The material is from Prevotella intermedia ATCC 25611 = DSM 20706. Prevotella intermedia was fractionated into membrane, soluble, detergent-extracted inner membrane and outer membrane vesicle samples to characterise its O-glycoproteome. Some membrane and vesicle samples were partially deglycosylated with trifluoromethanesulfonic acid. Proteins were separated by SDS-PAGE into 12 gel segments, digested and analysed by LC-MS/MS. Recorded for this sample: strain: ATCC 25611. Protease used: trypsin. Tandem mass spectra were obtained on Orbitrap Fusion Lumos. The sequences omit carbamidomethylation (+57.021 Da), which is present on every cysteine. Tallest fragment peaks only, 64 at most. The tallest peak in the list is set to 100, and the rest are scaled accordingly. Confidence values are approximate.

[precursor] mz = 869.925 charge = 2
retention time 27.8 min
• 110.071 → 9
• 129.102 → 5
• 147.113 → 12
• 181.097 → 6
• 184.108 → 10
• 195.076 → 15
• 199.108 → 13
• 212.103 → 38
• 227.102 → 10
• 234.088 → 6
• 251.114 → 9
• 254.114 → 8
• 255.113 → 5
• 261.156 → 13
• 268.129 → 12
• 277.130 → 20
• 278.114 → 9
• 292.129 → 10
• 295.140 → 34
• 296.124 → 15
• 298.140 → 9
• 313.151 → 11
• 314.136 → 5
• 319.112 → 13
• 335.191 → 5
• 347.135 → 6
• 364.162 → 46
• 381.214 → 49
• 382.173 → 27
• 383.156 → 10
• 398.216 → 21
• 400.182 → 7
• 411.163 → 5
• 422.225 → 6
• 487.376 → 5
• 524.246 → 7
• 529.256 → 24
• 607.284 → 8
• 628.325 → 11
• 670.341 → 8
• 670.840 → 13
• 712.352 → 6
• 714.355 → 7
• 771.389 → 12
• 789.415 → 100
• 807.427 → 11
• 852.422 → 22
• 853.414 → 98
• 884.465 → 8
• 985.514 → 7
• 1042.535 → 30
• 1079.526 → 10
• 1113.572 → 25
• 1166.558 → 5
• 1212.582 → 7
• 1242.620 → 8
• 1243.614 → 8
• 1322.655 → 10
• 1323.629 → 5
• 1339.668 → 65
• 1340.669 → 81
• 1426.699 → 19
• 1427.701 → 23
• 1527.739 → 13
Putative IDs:
1. NPTSPEAGTLE(+14.02)VMHNK (90%)
Molecular formula: C73H119N21O26S
Monoisotopic mass: 1737.8356 Da
Intensity explained: 56%
Bonds covered: 14 of 15
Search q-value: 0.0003
Residues the ladder does not order: N1-P2
Assigned peaks: {"147.113": "y1", "261.156": "y2", "398.216": "y3", "529.256": "y4", "628.325": "y5", "771.389": "y6", "884.465": "y7", "985.514": "y8", "1042.535": "y9", "1113.572": "y10", "1242.620": "y11", "1339.668": "y12", "670.341": "y12++", "1426.699": "y13", "1527.739": "y14", "212.103": "b2", "313.151": "b3", "400.182": "b4", "129.102": "y1-H2O", "195.076": "b2-NH3", "295.140": "b3-H2O", "296.124": "b3-NH3", "382.173": "b4-H2O", "383.156": "b4-NH3", "1323.629": "b13-H2O", "184.108": "a2", "181.097": "internal-PT-H2O", "199.108": "internal-PT", "227.102": "internal-PE", "298.140": "internal-PEA", "314.136": "internal-SPE", "110.071": "imm H", "670.840": "y12++ 13C", "1243.614": "y11 13C", "1340.669": "y12 13C", "1427.701": "y13 13C"}